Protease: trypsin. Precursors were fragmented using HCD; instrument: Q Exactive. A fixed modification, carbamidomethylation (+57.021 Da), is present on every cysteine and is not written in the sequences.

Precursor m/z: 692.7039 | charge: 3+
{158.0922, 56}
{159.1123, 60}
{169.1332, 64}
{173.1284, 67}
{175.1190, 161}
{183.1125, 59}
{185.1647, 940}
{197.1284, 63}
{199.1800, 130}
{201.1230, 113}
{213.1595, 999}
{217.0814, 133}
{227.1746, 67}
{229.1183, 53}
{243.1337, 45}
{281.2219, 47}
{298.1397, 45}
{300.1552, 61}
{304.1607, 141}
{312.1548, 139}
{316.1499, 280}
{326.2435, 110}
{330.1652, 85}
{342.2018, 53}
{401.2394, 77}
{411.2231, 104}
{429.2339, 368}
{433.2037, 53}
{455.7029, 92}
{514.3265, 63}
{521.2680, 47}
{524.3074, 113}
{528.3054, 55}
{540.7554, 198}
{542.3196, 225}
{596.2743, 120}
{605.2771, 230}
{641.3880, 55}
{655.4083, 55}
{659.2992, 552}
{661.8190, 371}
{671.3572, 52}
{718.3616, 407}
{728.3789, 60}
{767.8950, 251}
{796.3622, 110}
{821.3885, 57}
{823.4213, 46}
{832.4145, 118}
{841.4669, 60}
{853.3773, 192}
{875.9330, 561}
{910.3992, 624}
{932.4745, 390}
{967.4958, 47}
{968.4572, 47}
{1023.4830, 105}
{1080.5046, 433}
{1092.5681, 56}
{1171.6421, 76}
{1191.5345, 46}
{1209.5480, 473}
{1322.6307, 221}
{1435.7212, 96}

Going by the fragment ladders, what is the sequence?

The precursor appears at m/z 692.7039 with charge 3+; its neutral mass is 2075.090 Da.

y series, reading in from the C-terminus, initial value water plus a proton (19.018):
y1 175.1190: +156.1012 = R
y2 304.1607: +129.0417 = E
y3 433.2037: +129.0430 = E
y5 659.2992: +226.0955 = a gap that may be E + P (this step gives no order)
y6 796.3622: +137.0630 = H
y7 853.3773: +57.0151 = G
y8 910.3992: +57.0219 = G
y9 1023.4830: +113.0838 = L/I
y10 1080.5046: +57.0216 = G
y11 1209.5480: +129.0434 = E
y12 1322.6307: +113.0827 = L/I
y13 1435.7212: +113.0905 = L/I
Delta mass, final y ion to intact peptide (MH+): 640.38 = residues left unassigned

The b ladder begins at 1.007 (a proton) and is read from the N-terminus:
b2 213.1595: +212.1522 = a gap that may be L/I + V (this step gives no order)
b3 326.2435: +113.0840 = L/I
b5 542.3196: +216.0761 = a gap that may be D + T, or E + S (this step gives no order)
b6 641.3880: +99.0684 = V

So far the sequence reads <gap 212.1522>L<gap 216.0761>VLLEGLGGH<gap 226.0955>EER, with masses in place of the unread parts. Read L as L or I.

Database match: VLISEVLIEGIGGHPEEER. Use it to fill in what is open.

Gap 212.1522 -> VL (212.152)
Gap 216.0761 -> SE (216.075)
Gap 226.0955 -> PE (226.095)
Whole peptide: calculated 2075.090 Da, measured 2075.090.

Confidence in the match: high
Fragment matches: {"158.09": "y1-NH3", "173.13": "IS-CO internal", "175.12": "y1", "183.11": "IS-H2O internal", "185.16": "a2", "199.18": "LI-CO internal", "201.12": "IS internal", "213.16": "b2", "217.08": "SE internal", "227.17": "LI internal", "229.12": "EV internal", "243.13": "IE internal", "298.14": "SEV-H2O internal", "300.16": "IEG internal", "304.16": "y2", "312.15": "ISE-H2O internal", "316.15": "SEV internal", "326.24": "b3", "330.17": "ISE internal", "342.20": "EVL internal", "429.23": "ISEV internal", "433.20": "y3", "455.70": "y8 2+", "514.33": "a5", "524.31": "b5-H2O", "540.76": "y10 2+", "542.32": "b5", "596.27": "y11-H2O 2+", "605.28": "y11 2+", "641.39": "b6", "659.30": "y5", "661.82": "y12 2+", "718.36": "y13 2+", "767.90": "y14 2+", "796.36": "y6", "832.41": "y15 2+", "853.38": "y7", "875.93": "y16 2+", "910.40": "y8", "932.47": "y17 2+", "1023.48": "y9", "1080.50": "y10", "1191.53": "y11-H2O", "1209.55": "y11", "1322.63": "y12", "1435.72": "y13"}